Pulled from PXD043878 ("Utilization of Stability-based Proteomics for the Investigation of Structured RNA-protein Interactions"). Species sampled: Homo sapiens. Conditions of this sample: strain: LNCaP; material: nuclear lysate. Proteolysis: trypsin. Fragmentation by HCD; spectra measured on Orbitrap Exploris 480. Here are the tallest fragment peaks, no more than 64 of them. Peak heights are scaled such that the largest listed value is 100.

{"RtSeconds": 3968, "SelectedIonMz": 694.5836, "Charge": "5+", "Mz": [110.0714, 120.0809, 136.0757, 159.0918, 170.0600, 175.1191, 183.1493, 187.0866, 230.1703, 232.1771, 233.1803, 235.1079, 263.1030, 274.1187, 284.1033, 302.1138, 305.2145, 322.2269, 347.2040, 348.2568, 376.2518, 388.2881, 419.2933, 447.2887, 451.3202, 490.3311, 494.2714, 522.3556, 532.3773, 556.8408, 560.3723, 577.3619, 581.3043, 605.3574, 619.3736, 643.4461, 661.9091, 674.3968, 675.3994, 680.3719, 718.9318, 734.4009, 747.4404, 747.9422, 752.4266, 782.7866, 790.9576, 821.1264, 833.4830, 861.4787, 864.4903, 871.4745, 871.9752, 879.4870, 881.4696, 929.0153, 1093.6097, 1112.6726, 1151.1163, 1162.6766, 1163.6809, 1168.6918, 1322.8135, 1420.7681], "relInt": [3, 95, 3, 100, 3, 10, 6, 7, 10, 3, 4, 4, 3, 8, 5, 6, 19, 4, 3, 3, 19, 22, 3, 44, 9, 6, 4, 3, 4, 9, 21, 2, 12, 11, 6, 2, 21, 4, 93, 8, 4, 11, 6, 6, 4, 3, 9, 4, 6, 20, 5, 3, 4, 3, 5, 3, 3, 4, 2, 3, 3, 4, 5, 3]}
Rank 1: [TMTpro]-AAIDWFDGK[TMTpro]EFSGNPIK[TMTpro]VSFATR
ID confidence: confident
Modified residues: a TMTpro tag on the N-terminus, a TMTpro tag on K9 and a TMTpro tag on K17; Chemical formula: C142[13C]21H249N33[15N]6O43; Explained intensity: 84%; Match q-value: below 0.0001; Species: Homo sapiens; Neutral mass: 3467.882 Da
Assigned peaks: imm(W) 159.09 | imm(F) 120.08 | b4 675.40 | b2 447.29 | y9++ 661.91 | b3 560.37 | b5 861.48 | cleaved tag 305.21 | b1 376.25 | y5 581.30 | int(DGK[TMTpro]) 605.36 | int(DGK[TMTpro]E) 734.40 | y1 175.12 | y12++ 790.96 | y7++ 556.84 | y6 680.37 | int(DW-CO) 274.12 | int(GK[TMTpro]) 490.33 | int(DW) 302.11 | y11++ isotope 747.94 | int(GK[TMTpro]E) 619.37 | a5 833.48 | y11++ 747.44 | y13++ 864.49 | y9 1322.81 | y17+++ 821.13 | b10++ isotope 871.98 | a3 532.38 | int(FS) 235.11 | int(FDGK[TMTpro]) 752.43 | y4 494.27 | y7 1112.67 | y10++ 718.93 | b10++ 871.47 | a1 348.26 | y3 347.20 | y14++ 929.02 | y16+++ 782.79 | a2 419.29 | int(FD) 263.10 | int(PIK[TMTpro]) 643.45